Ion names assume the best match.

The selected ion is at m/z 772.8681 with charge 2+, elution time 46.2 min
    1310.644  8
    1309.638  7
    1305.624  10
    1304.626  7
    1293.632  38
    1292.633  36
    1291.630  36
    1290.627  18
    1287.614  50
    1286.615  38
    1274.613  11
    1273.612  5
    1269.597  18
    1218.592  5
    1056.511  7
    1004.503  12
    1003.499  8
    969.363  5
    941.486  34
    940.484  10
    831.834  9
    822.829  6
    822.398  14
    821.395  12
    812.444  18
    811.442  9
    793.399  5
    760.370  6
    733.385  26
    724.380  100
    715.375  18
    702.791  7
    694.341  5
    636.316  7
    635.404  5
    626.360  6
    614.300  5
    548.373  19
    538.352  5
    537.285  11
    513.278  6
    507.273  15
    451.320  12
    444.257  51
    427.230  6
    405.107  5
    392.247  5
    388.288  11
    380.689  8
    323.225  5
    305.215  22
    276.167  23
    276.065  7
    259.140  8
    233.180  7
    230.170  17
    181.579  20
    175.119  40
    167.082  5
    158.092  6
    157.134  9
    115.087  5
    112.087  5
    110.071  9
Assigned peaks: 112.087 imm R-NH3 | 158.092 y1-NH3+ | 175.119 y1+ | 259.140 y2-NH3+ | 276.167 y2+ | 305.215 tag ion | 392.247 b1+ | 427.230 y4-NH3+ | 444.257 y4+ | 507.273 b2+ | 513.278 y5-H3PO4+ | 626.360 y6-H3PO4+ | 636.316 b3+ | 793.399 a5+ | 811.442 y8-H3PO4+ | 821.395 b5+ | 940.484 y9-H3PO4+ | 1003.499 b7-H3PO4+
Suggested sequence: [TMTpro]-SDEGQLS[Phospho]PATR
Confidence: 99%
Modifications: a TMTpro tag on the N-terminus and phosphorylation on S7 | Formula: C54[13C]7H103N16[15N]2O26P | Calculated mass: 1543.7204 Da | Bond coverage: 7 of 10 | Neutral mass: 1543.722 Da | Residues whose order the peaks leave open: G4-Q5, L6-S7, P8-A9

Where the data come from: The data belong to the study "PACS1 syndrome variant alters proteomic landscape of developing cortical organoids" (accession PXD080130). The sample is from Homo sapiens. The proteins were cleaved with trypsin. Acquisition: HCD on Orbitrap Fusion Lumos.